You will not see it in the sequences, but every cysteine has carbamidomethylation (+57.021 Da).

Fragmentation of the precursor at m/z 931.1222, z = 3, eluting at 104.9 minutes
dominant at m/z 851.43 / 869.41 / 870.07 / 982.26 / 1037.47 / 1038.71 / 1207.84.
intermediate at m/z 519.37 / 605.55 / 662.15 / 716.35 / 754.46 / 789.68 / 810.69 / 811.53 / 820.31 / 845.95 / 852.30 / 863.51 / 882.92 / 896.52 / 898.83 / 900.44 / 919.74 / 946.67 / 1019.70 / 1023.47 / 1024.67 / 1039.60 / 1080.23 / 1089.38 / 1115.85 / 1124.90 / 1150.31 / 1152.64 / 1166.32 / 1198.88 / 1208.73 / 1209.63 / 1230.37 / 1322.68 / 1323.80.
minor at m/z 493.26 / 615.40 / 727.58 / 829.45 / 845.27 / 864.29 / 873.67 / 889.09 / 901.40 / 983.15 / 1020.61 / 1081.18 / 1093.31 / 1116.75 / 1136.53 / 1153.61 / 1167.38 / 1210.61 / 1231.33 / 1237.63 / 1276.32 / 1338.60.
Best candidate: GYIVEMQEEGTTDWKPVNEPDKLL (0.60)
Peak assignments: {"y(12)^2 or b(13)^2": 727.58, "b(14)-H2O^2 or y(7)-NH3": 811.53, "b(14)^2 or y(21)^3": 820.31, "b(17)^2": 982.26, "y(19)^2": 1115.85, "b(10)": 1136.53, "y(10) or b(20)^2": 1152.64, "b(11)": 1237.63, "b(12) or y(11)": 1338.60}

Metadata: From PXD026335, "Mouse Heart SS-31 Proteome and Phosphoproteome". The analysed material came from Mus musculus. Conditions of this sample: material: heart; extract: phosphopeptide enrichment (Fe-IMAC); method: LTQ Orbitrap Velos, CID ion trap MS/MS. Protease: trypsin. Ions fragmented via CID. Low-resolution MS/MS; allow 0.5 m/z on fragment masses.